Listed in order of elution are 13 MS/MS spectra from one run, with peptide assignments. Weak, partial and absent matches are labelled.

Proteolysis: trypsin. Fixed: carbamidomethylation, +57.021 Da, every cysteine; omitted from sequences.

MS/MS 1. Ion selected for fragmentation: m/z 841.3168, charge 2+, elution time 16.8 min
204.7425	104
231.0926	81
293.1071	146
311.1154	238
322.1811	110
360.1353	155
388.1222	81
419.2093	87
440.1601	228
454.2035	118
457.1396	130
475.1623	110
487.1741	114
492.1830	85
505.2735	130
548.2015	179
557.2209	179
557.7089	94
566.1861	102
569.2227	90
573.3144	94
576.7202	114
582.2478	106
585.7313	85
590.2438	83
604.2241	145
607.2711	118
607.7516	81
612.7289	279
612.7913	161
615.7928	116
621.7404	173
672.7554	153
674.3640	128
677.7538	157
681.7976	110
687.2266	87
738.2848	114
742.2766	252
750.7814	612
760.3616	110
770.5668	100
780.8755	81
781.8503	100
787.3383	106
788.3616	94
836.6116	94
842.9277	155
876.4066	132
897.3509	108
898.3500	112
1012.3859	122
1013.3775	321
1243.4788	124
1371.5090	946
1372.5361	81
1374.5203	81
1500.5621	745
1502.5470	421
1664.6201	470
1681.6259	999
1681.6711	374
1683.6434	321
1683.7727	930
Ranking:
* SDIHEGEEDTEEEY	good, 85%
Mass error: -5.0 ppm | Intensity explained: 37%
Assigned peaks:
- 440.1601: y3
- 582.2478: b5
- 897.3509: b8
- 1012.3859: b9
- 557.2209: b10 2+
- 621.7404: b11 2+
- 1371.5090: b12
- 1500.5621: b13
- 750.7814: b13 2+
- 612.7289: b11-H2O 2+
- 1681.6259: precursor
- 475.1623: internal EEDT
- 898.3500: b8 isotope

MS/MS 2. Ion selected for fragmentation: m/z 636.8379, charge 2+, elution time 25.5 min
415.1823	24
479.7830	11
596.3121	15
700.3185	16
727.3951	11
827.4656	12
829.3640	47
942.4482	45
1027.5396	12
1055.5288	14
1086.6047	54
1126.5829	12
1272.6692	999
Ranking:
* ADEIRDELLAK	firm, 99%
Mass error: -8.5 ppm | Intensity explained: 97%
Assigned peaks:
- 1086.6047: y9
- 700.3185: b6
- 829.3640: b7
- 415.1823: b7 2+
- 942.4482: b8
- 1055.5288: b9
- 1126.5829: b10
- 827.4656: y7-NH3
- 1027.5396: a9
- 1272.6692: precursor

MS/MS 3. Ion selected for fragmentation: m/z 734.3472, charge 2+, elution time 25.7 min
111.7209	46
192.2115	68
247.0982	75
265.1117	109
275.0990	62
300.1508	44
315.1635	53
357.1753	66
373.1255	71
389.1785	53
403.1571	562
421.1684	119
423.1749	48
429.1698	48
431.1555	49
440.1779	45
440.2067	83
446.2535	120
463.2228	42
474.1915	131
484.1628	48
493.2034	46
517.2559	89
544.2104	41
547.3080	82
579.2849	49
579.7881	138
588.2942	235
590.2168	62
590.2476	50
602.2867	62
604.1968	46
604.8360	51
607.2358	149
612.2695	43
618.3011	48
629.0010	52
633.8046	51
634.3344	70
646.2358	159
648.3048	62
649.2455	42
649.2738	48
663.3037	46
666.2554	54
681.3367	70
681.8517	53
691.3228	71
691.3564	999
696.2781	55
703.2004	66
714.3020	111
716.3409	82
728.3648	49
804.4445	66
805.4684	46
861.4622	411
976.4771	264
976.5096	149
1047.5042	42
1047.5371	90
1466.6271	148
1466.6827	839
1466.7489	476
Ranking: no confident match

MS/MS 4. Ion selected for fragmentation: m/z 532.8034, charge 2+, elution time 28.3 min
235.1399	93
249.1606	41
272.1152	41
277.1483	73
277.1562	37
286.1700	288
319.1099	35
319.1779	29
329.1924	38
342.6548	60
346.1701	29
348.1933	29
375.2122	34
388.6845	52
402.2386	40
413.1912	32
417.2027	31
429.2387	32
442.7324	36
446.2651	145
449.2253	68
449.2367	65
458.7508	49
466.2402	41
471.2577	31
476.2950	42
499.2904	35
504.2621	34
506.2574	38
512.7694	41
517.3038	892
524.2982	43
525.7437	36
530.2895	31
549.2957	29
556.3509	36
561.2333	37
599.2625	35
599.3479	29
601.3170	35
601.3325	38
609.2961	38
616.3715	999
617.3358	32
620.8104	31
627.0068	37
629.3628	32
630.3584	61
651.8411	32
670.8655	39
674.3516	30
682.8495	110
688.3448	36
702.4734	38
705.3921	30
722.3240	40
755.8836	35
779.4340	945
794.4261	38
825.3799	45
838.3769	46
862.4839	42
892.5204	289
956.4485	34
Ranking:
* TALYVATVAR	good, 95%
Mass error: -9.7 ppm | Intensity explained: 65%
Assigned peaks:
- 446.2651: y4
- 517.3038: y5
- 616.3715: y6
- 779.4340: y7
- 892.5204: y8
- 286.1700: b3
- 449.2367: b4
- 429.2387: y4-NH3
- 499.2904: y5-H2O
- 599.3479: y6-NH3
- 530.2895: b5-H2O
- 601.3325: b6-H2O
- 524.2982: precursor-NH3 2+

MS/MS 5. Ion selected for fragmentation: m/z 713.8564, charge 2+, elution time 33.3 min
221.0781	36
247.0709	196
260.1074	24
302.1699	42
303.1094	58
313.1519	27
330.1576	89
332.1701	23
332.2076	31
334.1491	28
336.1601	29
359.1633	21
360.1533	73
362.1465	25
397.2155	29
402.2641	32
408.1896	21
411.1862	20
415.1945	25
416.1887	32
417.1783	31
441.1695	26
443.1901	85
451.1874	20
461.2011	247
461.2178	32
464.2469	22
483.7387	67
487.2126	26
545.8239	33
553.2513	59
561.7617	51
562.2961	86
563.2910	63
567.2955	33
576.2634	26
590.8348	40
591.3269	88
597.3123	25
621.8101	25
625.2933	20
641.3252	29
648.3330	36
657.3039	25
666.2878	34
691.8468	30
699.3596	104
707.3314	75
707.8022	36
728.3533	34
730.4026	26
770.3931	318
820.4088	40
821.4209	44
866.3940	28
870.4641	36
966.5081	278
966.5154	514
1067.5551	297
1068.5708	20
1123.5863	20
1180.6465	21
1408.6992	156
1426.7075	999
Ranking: not identified

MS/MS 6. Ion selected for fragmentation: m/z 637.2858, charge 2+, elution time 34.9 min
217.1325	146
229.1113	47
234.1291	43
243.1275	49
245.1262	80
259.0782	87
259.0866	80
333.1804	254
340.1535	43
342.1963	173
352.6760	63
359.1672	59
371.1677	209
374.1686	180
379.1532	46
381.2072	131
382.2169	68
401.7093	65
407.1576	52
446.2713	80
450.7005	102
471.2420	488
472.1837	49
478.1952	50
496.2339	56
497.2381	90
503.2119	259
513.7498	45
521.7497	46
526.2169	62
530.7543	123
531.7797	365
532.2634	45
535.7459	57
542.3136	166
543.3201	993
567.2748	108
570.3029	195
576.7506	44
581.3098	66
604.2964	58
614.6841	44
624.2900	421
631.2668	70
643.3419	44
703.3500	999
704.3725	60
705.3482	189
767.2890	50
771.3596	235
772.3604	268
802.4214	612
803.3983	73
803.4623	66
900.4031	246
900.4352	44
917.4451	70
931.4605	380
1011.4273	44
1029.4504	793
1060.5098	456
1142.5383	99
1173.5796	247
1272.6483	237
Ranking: not identified
Several fragments fit a peptide of similar m/z: VLEEVCPLSAR, 2+, precursor 636.83. Ions: y4 446.2713, b4 471.2420, y7 802.4214, y8 931.4605, y9 1060.5098

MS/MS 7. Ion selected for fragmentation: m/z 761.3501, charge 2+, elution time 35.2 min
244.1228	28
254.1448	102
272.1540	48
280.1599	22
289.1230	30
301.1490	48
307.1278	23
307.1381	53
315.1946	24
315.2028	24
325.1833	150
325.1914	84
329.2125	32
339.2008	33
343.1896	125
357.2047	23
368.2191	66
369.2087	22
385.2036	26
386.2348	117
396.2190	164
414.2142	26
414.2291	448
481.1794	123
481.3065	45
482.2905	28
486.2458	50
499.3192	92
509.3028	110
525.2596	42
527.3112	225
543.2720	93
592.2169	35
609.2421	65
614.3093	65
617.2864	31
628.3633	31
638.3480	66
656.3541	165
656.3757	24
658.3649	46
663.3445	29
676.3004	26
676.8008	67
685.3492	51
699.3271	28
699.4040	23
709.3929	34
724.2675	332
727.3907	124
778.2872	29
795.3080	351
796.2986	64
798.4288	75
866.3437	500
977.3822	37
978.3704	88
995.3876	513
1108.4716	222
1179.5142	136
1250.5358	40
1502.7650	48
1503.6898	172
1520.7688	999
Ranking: unassigned

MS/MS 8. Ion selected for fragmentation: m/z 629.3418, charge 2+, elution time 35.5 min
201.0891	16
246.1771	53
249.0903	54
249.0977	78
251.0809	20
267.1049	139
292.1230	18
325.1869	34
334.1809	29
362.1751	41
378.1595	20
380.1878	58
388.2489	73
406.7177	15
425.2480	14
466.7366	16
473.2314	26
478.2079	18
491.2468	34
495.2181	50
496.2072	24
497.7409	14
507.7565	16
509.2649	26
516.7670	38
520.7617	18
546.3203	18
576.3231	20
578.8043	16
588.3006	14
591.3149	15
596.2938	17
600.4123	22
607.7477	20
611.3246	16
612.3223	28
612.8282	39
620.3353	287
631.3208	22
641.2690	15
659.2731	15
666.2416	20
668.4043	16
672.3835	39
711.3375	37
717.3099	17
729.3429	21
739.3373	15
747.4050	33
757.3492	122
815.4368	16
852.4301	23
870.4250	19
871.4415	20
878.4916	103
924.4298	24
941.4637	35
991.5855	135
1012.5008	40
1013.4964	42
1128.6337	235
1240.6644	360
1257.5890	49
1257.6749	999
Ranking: no reliable match

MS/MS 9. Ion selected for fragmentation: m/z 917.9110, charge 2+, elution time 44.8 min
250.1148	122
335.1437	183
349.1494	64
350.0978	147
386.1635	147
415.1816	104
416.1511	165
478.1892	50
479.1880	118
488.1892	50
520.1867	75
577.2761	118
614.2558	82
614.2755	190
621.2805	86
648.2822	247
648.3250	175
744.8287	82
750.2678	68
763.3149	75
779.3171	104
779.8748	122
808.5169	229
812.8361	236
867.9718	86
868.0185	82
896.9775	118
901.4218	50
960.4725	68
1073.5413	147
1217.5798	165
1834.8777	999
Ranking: unassigned

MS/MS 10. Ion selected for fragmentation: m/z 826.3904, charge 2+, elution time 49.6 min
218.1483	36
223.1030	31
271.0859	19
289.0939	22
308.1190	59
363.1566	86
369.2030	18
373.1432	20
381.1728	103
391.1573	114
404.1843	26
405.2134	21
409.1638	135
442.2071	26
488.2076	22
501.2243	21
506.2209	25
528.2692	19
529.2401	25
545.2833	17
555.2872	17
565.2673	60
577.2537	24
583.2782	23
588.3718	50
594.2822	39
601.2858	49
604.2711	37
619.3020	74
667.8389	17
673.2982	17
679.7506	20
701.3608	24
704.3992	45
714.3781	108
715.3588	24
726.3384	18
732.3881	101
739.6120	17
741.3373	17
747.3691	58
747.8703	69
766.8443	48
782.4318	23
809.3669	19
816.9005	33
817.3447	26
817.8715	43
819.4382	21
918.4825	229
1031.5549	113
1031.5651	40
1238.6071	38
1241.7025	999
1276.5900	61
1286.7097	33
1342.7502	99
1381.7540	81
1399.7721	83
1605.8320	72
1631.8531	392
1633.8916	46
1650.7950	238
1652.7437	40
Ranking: no reliable match

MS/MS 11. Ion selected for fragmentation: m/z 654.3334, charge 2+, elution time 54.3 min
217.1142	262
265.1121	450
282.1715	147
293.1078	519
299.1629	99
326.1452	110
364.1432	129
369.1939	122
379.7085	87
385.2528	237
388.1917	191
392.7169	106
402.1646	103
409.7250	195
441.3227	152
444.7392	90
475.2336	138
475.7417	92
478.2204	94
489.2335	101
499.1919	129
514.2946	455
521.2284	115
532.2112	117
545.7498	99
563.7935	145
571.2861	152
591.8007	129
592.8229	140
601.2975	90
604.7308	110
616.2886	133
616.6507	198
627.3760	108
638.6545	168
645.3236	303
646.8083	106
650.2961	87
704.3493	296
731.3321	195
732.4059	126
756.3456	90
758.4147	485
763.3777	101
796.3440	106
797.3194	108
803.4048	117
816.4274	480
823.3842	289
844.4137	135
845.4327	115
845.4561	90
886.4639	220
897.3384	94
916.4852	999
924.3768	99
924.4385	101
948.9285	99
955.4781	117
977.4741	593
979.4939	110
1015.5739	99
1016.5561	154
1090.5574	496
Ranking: unassigned

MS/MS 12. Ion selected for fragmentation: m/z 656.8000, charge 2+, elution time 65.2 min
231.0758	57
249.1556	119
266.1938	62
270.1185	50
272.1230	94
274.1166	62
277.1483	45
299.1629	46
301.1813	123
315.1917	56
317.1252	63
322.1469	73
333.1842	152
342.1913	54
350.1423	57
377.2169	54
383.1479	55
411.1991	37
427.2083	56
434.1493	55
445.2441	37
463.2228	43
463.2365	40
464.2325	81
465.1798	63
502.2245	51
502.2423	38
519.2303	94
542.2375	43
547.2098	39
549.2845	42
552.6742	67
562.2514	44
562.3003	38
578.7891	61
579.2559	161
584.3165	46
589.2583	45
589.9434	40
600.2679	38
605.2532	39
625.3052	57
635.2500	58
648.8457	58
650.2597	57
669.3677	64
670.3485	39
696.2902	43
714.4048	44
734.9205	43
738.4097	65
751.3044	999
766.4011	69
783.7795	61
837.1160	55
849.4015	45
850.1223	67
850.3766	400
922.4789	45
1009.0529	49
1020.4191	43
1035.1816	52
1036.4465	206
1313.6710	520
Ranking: not identified

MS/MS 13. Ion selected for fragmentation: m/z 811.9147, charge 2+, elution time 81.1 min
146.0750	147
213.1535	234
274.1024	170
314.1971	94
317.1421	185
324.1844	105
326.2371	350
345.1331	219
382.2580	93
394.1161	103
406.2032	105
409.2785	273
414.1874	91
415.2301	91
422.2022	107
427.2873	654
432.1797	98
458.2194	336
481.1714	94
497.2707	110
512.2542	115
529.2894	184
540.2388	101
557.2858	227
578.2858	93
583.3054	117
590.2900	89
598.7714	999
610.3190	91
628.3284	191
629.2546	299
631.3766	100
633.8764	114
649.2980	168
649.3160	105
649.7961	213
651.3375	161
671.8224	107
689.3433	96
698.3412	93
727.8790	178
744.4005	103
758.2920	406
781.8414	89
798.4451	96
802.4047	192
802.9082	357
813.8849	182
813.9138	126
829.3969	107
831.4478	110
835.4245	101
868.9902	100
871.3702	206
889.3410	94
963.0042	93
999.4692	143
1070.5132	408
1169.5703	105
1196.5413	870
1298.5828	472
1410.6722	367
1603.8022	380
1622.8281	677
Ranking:
* IVLTPDLLEYMCR	good, 90%
Mass error: -3.7 ppm | Intensity explained: 41%
Assigned peaks:
- 629.2546: y4
- 758.2920: y5
- 871.3702: y6
- 1196.5413: y9
- 598.7714: y9 2+
- 649.2980: y10 2+
- 1410.6722: y11
- 427.2873: b4
- 409.2785: b4-H2O
- 802.9082: precursor-H2O 2+
- 1622.8281: precursor
- 649.7961: y10 2+ isotope